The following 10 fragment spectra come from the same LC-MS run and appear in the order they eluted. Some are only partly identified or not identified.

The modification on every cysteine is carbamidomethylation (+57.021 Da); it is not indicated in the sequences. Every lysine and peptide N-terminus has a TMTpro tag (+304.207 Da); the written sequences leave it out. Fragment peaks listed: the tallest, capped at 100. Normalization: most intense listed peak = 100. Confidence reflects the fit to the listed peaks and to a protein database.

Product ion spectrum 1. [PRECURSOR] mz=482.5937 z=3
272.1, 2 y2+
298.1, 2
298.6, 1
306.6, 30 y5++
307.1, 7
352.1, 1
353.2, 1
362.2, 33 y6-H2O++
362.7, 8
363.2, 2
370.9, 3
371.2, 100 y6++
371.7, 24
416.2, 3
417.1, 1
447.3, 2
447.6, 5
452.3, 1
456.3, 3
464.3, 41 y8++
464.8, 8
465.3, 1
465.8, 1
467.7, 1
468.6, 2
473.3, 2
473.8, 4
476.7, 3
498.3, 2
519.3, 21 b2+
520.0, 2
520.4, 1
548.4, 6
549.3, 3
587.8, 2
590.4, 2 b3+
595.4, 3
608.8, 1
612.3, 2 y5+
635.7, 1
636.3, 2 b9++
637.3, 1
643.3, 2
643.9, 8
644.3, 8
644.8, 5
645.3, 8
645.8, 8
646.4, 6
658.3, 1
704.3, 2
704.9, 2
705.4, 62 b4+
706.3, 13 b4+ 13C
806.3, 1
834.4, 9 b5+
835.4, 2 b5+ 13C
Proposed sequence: VDADEPSRPR (very strong, 99%)

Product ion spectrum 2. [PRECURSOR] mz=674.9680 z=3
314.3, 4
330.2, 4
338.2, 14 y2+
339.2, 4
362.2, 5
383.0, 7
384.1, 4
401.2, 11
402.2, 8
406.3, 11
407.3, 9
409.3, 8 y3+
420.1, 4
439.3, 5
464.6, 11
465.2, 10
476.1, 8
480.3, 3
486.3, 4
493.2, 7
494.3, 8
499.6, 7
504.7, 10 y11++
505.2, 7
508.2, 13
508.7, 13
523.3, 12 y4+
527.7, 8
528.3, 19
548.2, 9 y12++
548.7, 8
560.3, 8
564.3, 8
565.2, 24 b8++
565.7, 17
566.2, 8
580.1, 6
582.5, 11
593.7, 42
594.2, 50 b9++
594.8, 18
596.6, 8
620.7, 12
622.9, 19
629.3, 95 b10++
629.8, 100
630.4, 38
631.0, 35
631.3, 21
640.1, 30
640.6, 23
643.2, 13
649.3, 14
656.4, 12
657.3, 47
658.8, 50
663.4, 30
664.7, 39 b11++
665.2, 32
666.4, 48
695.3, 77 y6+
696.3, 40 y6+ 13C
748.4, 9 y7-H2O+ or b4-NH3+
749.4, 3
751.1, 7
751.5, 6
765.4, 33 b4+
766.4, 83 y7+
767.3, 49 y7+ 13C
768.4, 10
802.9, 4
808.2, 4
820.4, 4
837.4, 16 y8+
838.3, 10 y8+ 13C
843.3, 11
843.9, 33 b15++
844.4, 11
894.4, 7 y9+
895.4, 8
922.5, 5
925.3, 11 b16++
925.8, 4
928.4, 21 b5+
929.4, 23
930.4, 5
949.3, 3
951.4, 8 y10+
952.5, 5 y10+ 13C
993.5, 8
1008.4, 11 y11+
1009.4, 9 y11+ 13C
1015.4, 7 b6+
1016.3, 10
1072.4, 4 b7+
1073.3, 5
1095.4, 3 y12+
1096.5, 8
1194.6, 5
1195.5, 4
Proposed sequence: DCGQYSGGGAADGNAYR (very strong, 99%)

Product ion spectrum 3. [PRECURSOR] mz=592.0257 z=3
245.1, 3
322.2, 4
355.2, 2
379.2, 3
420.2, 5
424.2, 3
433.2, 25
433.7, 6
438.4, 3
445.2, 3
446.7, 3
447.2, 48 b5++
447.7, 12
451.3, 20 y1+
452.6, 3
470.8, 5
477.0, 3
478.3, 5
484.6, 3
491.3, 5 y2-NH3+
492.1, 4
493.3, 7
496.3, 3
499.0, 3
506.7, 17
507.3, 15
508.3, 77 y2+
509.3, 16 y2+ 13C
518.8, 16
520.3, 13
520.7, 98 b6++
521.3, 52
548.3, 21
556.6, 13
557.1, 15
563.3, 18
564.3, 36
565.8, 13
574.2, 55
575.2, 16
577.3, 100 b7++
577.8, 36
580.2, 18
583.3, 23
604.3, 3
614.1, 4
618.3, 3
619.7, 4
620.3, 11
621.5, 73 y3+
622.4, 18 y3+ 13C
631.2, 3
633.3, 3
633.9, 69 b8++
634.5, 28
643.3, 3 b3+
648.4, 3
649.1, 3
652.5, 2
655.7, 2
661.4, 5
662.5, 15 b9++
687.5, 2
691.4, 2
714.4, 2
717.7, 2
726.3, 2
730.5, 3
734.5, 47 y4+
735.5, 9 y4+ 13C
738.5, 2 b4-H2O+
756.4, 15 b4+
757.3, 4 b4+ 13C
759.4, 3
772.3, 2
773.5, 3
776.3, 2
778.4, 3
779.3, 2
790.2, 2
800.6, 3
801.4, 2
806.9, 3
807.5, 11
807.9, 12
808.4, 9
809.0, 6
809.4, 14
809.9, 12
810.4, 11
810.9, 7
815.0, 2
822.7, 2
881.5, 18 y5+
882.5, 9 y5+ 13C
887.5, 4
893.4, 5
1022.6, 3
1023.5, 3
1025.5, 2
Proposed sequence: HSNLHFIIGK (very strong, 99%)

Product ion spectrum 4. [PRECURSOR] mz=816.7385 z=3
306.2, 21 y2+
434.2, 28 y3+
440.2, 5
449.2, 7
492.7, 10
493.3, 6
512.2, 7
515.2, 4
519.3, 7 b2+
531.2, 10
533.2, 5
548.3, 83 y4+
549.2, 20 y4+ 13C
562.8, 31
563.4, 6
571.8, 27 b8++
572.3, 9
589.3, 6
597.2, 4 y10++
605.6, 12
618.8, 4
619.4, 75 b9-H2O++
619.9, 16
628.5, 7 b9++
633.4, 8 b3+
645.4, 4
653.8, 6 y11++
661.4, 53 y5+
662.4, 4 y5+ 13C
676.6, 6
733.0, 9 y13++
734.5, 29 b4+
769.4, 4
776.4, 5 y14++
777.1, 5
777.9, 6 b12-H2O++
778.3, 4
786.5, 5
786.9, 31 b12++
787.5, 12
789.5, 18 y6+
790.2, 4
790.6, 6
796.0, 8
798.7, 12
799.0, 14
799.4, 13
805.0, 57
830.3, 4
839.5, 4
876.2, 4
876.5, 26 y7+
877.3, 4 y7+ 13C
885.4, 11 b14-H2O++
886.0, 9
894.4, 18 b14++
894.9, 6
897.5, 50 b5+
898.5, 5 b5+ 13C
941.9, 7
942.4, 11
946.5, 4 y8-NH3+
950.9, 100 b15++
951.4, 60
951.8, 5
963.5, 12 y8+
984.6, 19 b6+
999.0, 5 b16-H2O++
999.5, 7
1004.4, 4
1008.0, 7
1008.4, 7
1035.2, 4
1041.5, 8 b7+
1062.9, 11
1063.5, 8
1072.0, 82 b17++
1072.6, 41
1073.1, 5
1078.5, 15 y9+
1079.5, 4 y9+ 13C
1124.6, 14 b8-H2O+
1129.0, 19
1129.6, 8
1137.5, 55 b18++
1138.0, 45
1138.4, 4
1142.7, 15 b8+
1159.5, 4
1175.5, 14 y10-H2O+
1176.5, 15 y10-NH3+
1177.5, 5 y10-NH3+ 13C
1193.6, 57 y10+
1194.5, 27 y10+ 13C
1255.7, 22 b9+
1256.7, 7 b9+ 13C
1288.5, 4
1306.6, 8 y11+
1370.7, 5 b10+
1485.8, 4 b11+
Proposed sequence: TINTYSGTIDDSSQLNQMR (very strong, 99%)

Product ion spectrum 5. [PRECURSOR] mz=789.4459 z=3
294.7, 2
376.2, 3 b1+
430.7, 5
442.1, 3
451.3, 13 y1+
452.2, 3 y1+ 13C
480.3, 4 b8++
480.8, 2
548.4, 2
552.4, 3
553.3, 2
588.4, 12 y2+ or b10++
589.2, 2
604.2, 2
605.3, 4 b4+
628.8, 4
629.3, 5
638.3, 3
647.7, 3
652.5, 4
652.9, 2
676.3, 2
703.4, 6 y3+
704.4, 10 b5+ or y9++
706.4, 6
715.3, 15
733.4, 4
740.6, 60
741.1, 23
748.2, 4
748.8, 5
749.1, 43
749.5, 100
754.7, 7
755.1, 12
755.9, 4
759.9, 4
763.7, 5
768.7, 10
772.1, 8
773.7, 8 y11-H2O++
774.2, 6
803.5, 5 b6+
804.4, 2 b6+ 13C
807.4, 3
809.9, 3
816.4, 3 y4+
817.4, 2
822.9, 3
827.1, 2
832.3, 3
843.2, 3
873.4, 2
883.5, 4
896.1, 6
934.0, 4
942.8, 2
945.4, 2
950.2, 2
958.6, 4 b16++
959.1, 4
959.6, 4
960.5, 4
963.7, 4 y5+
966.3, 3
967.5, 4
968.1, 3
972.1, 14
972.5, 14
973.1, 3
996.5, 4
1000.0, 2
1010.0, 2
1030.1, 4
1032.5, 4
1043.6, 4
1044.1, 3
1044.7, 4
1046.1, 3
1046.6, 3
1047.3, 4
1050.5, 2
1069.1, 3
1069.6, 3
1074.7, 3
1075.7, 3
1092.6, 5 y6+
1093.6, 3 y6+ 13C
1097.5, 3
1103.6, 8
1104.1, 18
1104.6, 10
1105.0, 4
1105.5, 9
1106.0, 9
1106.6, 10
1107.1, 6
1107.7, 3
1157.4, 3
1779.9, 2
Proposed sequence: ASAAVVGVDTVEFLDHK (strong, 90%)

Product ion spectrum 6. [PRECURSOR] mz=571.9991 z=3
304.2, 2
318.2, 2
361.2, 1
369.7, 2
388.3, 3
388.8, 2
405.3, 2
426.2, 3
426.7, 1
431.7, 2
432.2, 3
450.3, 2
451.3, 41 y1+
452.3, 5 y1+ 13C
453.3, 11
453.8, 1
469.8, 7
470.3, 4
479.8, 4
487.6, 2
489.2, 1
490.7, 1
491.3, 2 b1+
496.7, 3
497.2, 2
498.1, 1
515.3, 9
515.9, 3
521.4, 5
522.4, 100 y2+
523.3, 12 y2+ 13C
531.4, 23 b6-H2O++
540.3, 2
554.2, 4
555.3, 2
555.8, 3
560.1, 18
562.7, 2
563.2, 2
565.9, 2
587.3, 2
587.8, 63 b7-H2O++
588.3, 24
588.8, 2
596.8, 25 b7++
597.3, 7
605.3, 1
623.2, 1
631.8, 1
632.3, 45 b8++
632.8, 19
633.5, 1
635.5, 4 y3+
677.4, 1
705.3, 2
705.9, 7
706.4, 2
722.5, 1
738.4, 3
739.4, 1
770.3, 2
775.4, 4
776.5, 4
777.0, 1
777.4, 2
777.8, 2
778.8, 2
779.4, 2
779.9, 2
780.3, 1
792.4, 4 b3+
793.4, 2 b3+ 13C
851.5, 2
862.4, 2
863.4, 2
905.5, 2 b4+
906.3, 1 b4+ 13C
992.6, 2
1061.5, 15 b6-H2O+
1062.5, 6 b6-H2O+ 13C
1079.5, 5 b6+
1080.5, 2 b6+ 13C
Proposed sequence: WWDLSSIAK (very strong, 99%)

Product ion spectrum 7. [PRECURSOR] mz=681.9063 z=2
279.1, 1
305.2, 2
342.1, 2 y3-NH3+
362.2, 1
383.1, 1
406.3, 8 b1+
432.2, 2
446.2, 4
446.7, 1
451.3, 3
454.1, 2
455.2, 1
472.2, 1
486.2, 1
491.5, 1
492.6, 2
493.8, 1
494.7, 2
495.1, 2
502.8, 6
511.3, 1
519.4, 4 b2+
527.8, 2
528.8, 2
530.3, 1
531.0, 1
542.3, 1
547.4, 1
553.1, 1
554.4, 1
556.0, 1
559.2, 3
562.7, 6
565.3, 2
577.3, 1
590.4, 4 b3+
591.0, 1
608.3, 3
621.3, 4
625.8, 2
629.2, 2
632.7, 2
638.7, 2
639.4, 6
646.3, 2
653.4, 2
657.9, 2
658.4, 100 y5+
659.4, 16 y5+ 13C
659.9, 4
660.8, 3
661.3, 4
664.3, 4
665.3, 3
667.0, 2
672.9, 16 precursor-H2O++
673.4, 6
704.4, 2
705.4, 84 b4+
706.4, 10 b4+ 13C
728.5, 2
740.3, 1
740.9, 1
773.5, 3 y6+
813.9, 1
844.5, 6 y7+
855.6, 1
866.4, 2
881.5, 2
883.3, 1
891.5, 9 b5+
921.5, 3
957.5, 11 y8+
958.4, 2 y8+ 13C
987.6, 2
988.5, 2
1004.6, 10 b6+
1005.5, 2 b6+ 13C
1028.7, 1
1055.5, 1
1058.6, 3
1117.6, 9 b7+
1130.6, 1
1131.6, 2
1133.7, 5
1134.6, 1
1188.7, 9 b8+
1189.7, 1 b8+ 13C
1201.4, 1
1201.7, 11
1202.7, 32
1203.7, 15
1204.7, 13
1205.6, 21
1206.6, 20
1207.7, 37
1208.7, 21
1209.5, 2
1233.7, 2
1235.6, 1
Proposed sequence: TIADWLLAR (very strong, 99%)

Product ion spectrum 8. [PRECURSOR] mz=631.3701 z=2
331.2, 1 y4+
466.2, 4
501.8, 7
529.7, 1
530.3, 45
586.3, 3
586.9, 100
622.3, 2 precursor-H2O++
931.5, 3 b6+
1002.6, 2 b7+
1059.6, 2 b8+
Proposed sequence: DVAELVAGLA (strong, 90%)

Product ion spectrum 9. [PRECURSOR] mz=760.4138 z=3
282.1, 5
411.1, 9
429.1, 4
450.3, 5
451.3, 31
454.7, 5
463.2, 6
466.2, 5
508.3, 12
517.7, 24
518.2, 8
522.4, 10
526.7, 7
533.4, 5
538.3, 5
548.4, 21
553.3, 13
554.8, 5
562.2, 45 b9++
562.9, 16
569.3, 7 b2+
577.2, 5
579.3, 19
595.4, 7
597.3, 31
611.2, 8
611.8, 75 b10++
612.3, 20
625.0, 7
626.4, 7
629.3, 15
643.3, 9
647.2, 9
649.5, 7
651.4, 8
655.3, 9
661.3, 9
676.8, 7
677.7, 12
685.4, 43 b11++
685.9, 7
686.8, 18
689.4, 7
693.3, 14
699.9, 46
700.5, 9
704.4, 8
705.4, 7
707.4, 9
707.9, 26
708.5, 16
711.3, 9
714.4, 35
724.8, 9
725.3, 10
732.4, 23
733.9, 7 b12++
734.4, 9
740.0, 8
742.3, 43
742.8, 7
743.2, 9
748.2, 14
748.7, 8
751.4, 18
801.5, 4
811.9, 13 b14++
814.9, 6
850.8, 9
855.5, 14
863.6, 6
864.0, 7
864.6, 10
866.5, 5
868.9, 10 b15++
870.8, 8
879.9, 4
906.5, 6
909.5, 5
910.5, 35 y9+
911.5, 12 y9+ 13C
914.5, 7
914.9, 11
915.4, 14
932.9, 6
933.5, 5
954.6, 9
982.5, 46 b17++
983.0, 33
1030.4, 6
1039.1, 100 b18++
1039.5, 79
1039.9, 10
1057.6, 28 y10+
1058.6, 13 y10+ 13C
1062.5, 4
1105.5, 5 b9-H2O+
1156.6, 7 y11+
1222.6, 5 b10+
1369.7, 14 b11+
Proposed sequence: TYPNGASGAVFPGVLEVLPS (weak, 60%)

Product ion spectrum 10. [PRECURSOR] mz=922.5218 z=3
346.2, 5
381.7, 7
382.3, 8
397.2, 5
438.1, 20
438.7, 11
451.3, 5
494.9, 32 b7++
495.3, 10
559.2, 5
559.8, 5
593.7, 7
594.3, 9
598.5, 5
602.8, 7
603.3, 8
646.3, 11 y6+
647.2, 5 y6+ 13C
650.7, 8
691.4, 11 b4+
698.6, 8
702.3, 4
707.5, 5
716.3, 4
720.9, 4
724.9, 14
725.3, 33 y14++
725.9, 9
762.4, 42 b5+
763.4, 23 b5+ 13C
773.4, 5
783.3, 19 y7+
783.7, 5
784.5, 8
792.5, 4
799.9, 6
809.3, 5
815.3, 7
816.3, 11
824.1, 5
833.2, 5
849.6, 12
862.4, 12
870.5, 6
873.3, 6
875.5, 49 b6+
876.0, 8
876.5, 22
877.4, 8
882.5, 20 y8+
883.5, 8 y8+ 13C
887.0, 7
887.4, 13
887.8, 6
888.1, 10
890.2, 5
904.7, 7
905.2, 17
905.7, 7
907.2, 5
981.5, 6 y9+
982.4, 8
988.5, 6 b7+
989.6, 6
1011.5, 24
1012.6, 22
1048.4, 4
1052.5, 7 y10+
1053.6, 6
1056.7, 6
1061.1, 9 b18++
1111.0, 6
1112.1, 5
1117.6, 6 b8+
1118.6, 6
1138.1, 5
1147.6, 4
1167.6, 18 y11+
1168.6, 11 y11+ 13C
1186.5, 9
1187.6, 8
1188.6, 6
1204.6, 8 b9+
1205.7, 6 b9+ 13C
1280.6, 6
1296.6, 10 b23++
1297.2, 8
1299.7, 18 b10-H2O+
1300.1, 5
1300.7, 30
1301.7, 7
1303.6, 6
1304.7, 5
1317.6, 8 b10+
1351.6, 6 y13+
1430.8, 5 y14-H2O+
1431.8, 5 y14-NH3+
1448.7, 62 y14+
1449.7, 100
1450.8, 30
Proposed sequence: ESVAALLESLPALDAVVHTAGIER (strong, 90%)

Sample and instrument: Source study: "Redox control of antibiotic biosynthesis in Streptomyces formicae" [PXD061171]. Taxon: Streptomyces formicae. Conditions of this sample: material: whole-cell biomass; medium: SFM agar; time: 5 days growth. The digesting enzyme was trypsin. MS/MS on Orbitrap Eclipse, fragmentation by CID. Expect fragment mass errors of up to 0.5 m/z.